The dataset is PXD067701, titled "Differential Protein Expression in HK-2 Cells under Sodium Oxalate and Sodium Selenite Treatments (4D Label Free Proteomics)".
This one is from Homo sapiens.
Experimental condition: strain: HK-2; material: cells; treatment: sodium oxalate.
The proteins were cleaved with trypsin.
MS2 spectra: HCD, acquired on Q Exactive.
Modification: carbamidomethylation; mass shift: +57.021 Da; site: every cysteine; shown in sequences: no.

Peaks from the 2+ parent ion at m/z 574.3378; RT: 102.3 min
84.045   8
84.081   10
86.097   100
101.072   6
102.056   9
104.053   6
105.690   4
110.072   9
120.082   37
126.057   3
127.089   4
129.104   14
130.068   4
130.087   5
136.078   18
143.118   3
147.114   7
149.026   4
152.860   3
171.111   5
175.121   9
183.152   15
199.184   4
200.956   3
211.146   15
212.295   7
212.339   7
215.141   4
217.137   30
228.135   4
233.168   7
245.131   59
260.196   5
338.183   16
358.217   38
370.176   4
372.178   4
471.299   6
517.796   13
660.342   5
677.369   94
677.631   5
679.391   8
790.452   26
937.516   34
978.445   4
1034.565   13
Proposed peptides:
- IPFLPLEYR: 0.99
Error: +15.1 ppm
Bonds covered: 6 of 8
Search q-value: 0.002
Termini: one end was not made by the enzyme
Order taken from the database: P5-E7
Explained peaks: 175.12: y1, 338.18: y2, 677.37: y5, 790.45: y6, 937.52: y7, 1034.57: y8, 517.80: y8(2+), 211.15: b2, 358.22: b3, 471.30: b4, 660.34: y5-NH3, 183.15: a2, 217.14: internal PF-CO, 245.13: internal PF, 84.05: imm(E-H2O), 86.10: imm(L/I), 102.06: imm(E), 120.08: imm(F), 136.08: imm(Y)